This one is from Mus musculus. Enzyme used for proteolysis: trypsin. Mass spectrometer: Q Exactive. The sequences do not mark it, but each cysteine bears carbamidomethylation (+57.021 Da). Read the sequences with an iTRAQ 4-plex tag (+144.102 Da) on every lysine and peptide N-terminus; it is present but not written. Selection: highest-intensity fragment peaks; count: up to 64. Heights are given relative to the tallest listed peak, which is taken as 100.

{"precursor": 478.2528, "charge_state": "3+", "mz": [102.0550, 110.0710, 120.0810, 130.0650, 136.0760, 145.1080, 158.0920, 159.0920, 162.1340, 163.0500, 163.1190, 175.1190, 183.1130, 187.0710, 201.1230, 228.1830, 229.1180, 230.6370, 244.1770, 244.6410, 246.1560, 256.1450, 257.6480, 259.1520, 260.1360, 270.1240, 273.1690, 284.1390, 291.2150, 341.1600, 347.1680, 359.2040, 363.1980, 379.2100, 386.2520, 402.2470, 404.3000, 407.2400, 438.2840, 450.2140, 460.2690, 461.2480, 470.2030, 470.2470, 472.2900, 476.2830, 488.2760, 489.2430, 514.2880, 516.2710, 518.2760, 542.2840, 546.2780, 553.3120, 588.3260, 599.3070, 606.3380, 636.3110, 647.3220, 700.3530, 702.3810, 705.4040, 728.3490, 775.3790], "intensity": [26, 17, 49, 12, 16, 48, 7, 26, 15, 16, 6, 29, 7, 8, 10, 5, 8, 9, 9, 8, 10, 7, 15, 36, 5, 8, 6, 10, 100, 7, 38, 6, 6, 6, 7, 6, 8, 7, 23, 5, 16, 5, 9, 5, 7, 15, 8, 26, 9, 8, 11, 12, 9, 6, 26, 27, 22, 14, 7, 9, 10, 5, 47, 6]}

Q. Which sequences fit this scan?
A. NPWGEVEWK
How sure: very strong, 99%

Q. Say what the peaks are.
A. 102.06 [immonium E], 145.11 [intact tag], 159.09 [immonium W], 230.64 [y2-NH3++], 259.15 [b1], 291.22 [y1], 341.16 [internal PWG], 460.27 [y2-NH3], 470.20 [internal PWGE], 514.29 [a3], 542.28 [b3], 588.33 [y3-H2O], 599.31 [b4], 606.34 [y3], 700.35 [a5], 705.40 [y4], 728.35 [b5]

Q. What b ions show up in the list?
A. b1, b3, b4 and b5.

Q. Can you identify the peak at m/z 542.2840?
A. Peak m/z 542.2840 -> b3: the first 3 residues (NPW), charge 1+.